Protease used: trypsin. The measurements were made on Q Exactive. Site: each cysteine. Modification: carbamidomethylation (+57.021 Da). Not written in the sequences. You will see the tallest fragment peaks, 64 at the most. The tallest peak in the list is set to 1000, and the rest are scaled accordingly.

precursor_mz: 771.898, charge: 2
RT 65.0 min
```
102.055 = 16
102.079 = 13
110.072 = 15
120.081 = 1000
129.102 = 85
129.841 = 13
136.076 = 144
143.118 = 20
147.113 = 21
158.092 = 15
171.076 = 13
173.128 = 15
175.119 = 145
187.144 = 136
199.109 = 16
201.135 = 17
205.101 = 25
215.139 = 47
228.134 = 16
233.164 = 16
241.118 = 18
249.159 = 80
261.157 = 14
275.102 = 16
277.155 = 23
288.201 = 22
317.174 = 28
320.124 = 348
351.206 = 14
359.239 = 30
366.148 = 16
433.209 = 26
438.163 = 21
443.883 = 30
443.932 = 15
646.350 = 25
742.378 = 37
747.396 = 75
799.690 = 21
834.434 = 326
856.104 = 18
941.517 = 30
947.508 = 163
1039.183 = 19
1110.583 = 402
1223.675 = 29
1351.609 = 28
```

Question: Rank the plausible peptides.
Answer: DGFIYLSTSAEALR, 99%

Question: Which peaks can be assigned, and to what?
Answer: 102.055 -> E immonium, 120.081 -> F immonium, 136.076 -> Y immonium, 158.092 -> y1-17, 175.119 -> y1, 249.159 -> internal-IY-28, 277.155 -> internal-IY, 288.201 -> y2, 320.124 -> b3, 359.239 -> y3, 433.209 -> b4, 646.350 -> y6, 747.396 -> y7, 834.434 -> y8, 947.508 -> y9, 1110.583 -> y10, 1223.675 -> y11

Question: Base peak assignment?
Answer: m/z 120.081 = F immonium; the immonium ion of phenylalanine.